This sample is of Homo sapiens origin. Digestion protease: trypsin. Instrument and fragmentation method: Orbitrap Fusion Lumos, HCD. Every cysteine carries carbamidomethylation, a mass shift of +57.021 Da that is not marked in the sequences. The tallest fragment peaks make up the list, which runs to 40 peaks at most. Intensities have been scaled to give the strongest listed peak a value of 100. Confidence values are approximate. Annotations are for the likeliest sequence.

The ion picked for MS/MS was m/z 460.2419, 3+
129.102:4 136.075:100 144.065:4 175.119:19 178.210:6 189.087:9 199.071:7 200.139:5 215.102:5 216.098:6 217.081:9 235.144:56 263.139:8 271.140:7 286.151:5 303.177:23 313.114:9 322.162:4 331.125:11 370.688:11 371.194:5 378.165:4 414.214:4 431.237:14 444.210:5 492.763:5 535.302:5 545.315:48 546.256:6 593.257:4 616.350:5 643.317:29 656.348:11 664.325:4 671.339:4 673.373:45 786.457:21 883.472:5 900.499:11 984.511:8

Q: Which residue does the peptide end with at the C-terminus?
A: Arginine (R).

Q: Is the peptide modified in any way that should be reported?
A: Yes. Mods: a diglycine remnant of ubiquitin on K8.

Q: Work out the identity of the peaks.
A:
- 175.119: y1
- 303.177: y2
- 545.315: y3
- 673.373: y4
- 786.457: y5
- 900.499: y6
- 263.139: b2
- 378.165: b3
- 593.257: b5
- 286.151: y2-NH3
- 656.348: y4-NH3
- 883.472: y6-NH3
- 492.763: y7-NH3 2+
- 235.144: a2
- 189.087: int(DT-CO)
- 199.071: int(DT-H2O)
- 215.102: int(VD)
- 216.098: int(TN)
- 217.081: int(DT)
- 313.114: int(DTN-H2O)
- 331.125: int(DTN)
- 444.210: int(DTNL)
- 136.075: immonium Y

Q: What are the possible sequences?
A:
#1 YVDTNLQK(gg)QR (99%)

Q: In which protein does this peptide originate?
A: Mortality factor 4-like protein 1 (MORF4L1, Q9UBU8), residues 104 to 113.

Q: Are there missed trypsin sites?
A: There are none.